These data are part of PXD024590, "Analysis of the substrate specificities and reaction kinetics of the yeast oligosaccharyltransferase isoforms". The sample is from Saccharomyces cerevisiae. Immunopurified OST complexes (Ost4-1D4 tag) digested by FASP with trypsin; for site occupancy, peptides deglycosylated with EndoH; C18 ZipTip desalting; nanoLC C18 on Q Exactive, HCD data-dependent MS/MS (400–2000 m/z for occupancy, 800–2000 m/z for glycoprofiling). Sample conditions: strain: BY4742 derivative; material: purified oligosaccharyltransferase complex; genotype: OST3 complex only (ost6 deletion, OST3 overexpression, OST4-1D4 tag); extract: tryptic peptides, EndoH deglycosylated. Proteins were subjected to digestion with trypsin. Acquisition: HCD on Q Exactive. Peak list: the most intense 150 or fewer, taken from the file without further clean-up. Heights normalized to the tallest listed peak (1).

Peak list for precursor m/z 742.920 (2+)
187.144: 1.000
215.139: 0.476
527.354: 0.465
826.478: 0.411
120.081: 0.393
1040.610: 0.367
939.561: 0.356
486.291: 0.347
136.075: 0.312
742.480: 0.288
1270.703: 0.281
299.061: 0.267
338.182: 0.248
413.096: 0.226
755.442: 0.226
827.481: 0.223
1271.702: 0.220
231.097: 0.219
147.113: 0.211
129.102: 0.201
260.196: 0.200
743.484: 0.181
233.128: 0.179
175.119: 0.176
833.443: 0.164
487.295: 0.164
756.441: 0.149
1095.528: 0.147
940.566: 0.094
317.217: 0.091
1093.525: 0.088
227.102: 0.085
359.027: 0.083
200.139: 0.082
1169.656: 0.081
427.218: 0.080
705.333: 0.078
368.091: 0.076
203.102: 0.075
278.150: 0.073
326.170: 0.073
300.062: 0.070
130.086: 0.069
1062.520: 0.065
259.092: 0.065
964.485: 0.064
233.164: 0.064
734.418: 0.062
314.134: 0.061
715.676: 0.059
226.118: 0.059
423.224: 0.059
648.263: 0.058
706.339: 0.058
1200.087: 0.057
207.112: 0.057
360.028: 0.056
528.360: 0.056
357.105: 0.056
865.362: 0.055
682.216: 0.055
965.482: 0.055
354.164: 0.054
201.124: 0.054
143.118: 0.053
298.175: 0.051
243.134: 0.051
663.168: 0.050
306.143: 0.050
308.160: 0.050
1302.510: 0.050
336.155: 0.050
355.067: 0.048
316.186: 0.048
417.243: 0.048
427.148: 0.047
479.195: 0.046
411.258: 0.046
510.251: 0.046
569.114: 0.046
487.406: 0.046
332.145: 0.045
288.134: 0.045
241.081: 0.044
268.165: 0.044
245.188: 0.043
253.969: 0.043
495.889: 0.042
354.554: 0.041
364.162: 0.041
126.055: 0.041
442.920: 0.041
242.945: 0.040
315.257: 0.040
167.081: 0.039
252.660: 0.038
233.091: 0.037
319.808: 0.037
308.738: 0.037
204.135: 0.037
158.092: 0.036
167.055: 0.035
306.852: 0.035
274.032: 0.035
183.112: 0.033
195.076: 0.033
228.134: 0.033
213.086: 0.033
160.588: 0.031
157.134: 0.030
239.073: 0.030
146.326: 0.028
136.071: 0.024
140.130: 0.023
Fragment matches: 147.113: y1; 260.196: y2; 317.217: y3; 527.354: y5; 755.442: y7; 826.478: y8; 939.561: y9; 1040.610: y10; 1169.656: y11; 1270.703: y12; 215.139: b2; 316.186: b3; 129.102: y1-H2O; 130.086: y1-NH3; 298.175: b3-H2O; 427.218: b4-H2O; 187.144: a2; 203.102: int. TE-CO; 213.086: int. TE-H2O; 231.097: int. TE; 268.165: int. PLG; 314.134: int. TET-H2O; 332.145: int. TET; 528.360: y5 isotope; 756.441: y7 isotope; 827.481: y8 isotope; 940.566: y9 isotope; 1271.702: y12 isotope
Suggested sequence: TITETLANNPLGIK, secure
Formula: C65H113N17O22; Explained intensity: 46%; Backbone bonds with an ion: 10 of 13; Stretches of unproven order: T1-I2, P10-L11